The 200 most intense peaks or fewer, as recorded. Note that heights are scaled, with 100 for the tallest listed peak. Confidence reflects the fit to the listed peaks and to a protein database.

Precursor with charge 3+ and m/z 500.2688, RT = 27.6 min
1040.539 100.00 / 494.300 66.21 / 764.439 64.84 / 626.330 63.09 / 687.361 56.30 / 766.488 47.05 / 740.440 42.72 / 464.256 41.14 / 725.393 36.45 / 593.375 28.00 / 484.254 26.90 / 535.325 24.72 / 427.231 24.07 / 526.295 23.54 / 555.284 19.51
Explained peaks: {"484.254": "y4", "555.284": "y5 +A", "626.330": "y6 +A", "725.393": "y7 +V", "1040.539": "y10 +TDV"}
ID: TFPITDVVAAHEAK
P(correct): 0.90
Monoisotopic mass: 1497.7827 Da | Precursor mass error: +1.2 ppm | Backbone bonds with an ion: 5 of 13 | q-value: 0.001 | Precursor neutral mass: 1497.785 Da | Residues the ladder does not order: T1-I4, T5-V7, H11-K14

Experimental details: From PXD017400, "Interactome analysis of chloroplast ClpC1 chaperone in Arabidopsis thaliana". Sampled organism(s): Arabidopsis thaliana. Experimental condition: material: rosette leaf, StrepTactin affinity eluate. The protease here was trypsin. These spectra were measured on Q Exactive.